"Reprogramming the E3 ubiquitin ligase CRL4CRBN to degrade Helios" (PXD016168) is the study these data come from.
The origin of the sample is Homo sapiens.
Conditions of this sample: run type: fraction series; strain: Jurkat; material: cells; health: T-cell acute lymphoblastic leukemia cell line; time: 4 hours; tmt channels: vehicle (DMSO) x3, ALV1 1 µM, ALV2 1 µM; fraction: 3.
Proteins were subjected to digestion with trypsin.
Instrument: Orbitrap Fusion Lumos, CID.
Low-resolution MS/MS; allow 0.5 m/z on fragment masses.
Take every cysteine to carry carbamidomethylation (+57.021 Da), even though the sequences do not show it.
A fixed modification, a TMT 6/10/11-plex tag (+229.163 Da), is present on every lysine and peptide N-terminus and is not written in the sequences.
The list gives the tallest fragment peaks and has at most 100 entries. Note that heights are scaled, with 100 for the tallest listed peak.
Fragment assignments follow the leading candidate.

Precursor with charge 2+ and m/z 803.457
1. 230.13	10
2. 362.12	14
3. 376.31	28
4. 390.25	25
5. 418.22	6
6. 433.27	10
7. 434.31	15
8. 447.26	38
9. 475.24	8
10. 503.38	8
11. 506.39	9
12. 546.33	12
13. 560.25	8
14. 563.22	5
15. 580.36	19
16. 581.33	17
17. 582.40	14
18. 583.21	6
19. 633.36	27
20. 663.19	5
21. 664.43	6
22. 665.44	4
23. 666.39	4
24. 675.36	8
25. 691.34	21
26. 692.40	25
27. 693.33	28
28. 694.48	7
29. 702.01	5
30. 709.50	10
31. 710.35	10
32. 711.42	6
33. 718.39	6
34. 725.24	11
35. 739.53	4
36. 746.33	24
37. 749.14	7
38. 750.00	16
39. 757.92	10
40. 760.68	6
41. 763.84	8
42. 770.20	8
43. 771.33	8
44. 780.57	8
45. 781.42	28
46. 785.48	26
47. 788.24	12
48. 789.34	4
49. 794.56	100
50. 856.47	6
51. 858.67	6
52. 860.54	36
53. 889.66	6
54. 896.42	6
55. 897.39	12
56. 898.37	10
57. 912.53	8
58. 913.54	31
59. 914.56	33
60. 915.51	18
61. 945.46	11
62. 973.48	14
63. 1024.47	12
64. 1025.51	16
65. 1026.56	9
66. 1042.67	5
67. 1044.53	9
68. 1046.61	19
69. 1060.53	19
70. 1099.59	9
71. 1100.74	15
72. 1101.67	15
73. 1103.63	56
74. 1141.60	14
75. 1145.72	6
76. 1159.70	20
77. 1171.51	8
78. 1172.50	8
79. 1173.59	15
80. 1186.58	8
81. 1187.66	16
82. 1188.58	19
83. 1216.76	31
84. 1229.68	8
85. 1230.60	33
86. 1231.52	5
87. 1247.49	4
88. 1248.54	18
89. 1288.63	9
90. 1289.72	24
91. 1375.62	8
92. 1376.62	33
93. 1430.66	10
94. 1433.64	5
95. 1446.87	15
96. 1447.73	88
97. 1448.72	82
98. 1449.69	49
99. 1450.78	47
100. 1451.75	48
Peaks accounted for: {"y1": 376.31, "y2": 447.26, "y3": 546.33, "y4": 633.36, "y6": 860.54, "y8": 1046.61, "y9": 1103.63, "y10": 1216.76, "b1": 390.25, "b2": 503.38, "b3": 560.25, "b5": 746.33, "b7": 973.48, "b8": 1060.53, "b9": 1159.70, "b10": 1230.60, "b8-H2O": 1042.67, "b9-H2O": 1141.60, "a1": 362.12, "a2": 475.24, "a5": 718.39, "a7": 945.46, "p-H2O²⁺": 794.56, "b10 13C": 1231.52}
Best candidate: CIGGENLSVAK
Reliability: confident
Other possibilities: n/a
Chemical formula: C63[13C]8H122N16[15N]2O21S
Theoretical neutral mass: 1604.8962 Da
Intensity explained: 33%
Bond coverage: 8 of 10
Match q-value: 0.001
Protein's organism: Homo sapiens
Precursor neutral mass: 1604.899 Da
Cleavage: one end was not made by the enzyme